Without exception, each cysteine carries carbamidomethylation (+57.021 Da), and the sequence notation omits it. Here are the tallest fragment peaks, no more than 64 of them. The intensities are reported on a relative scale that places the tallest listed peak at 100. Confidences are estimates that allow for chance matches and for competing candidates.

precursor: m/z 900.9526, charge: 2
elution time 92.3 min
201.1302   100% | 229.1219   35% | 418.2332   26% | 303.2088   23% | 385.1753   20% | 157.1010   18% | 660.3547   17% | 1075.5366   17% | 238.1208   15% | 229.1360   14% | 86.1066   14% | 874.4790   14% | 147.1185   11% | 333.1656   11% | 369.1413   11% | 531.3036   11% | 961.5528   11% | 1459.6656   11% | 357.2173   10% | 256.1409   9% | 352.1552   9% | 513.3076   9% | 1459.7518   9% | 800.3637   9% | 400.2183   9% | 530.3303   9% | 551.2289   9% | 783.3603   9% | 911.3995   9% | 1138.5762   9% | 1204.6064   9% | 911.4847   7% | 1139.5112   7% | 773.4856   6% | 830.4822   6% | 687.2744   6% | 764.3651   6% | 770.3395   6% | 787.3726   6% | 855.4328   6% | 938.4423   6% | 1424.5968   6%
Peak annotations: [(147.12, "y1 +K"), (303.21, "y3 +GV"), (418.23, "y4 +N[+0.9840]"), (531.30, "y5 +L"), (660.35, "y6 +E"), (874.48, "y8 +TL"), (961.55, "y9 +S"), (1075.54, "y10 +N"), (1204.61, "y11 +E"), (1459.75, "y14 +PSA"), (229.12, "b2 +DI"), (400.22, "y4-H2O"), (201.13, "a2"), (157.10, "internal GV"), (385.18, "internal PSAE")]
Candidates, best first:
1) DILPSAENSTLELN[+0.9840]GVK [0.98]
Chemical formula: C77H129N19O30 | Error: -13.7 ppm | Share of listed intensity explained: 59% | Source protein: Flagellar hook protein FlgE (flgE, P50610) | Species: Helicobacter pylori | Stretches of unproven order: D1-I2, P4-A6, T10-L11, G15-V16

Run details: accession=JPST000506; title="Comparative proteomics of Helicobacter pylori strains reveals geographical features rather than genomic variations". Conditions of this sample: organism: Helicobacter pylori. Digest: trypsin.